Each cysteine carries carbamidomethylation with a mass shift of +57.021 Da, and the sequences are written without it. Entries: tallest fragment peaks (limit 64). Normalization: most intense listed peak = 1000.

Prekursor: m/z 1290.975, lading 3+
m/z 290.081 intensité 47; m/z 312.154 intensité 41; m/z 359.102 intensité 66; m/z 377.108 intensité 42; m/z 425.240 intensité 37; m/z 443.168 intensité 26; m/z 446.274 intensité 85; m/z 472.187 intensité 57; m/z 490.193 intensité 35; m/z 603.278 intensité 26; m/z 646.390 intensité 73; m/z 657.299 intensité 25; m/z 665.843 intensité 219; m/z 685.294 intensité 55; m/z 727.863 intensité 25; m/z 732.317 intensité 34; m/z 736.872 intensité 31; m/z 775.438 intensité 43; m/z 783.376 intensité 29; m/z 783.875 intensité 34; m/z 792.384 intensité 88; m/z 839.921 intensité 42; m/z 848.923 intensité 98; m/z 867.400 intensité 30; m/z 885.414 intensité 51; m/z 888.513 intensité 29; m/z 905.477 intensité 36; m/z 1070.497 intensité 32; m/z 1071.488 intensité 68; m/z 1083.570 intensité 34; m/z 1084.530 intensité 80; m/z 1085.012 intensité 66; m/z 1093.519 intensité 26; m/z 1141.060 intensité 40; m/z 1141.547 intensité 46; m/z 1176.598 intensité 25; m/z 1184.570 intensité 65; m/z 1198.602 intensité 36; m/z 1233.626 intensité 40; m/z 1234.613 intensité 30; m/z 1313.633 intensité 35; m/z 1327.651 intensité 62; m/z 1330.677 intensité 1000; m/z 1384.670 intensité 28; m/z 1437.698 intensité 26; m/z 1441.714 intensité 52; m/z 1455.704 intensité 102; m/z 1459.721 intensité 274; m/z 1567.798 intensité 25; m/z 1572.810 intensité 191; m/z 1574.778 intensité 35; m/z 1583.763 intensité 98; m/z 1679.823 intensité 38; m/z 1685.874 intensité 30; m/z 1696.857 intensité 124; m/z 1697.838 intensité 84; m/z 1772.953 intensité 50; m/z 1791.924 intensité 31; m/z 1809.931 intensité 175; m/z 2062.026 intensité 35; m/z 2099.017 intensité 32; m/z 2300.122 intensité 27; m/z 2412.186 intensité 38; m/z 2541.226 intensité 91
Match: ELSLAGNELRDEGAQLLCESLLEPGCQLESLWIK - almost certain, 99%
PTMs: only the fixed ones
Elemental formula: C167H272N44O57S2
Calculated monoisotopic mass: 3869.9179 Da
Share of listed intensity explained: 86%
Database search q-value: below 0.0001
Taxon: Cricetulus griseus
Observed mass: 3869.903 Da
Order taken from the database: E1-R10, C18-E19, C26-Q27, S30-L31, W32-K34
Annotated peaks:
mz,ion
446.274,y3+
646.390,y5+
775.438,y6+
888.513,y7+
1176.598,y9+
1233.626,y10+
1330.677,y11+
665.843,y11++
1459.721,y12+
1572.810,y13+
1685.874,y14+
1772.953,y15+
2062.026,y17+
1083.570,b10+
1198.602,b11+
1327.651,b12+
1384.670,b13+
1455.704,b14+
1583.763,b15+
792.384,b15++
1696.857,b16+
848.923,b16++
1809.931,b17+
905.477,b17++
2099.017,b19+
1093.519,b20++
2412.186,b22+
2541.226,b23+
1313.633,y11-NH3+
1441.714,y12-H2O+
312.154,b3-H2O+
425.240,b4-H2O+
1437.698,b14-H2O+
783.376,b15-H2O++
783.875,b15-NH3++
1679.823,b16-NH3+
839.921,b16-H2O++
1791.924,b17-H2O+
1084.530,b20-H2O++
1085.012,b20-NH3++
1141.060,b21-H2O++
1141.547,b21-NH3++
290.081,CE internal
359.102,CES-H2O internal
377.108,CES internal
443.168,PGCQ internal
490.193,LCES internal
685.294,PGCQLE internal

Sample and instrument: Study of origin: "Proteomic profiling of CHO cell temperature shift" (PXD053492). Species sampled: Cricetulus griseus. The sample: strain: CHO-K1 (monoclonal antibody producing); material: cells; medium: SFM-II; treatment: 37 °C (no shift). Proteolysis: trypsin. The mass spectrometer used was Orbitrap Eclipse, with HCD as the fragmentation method.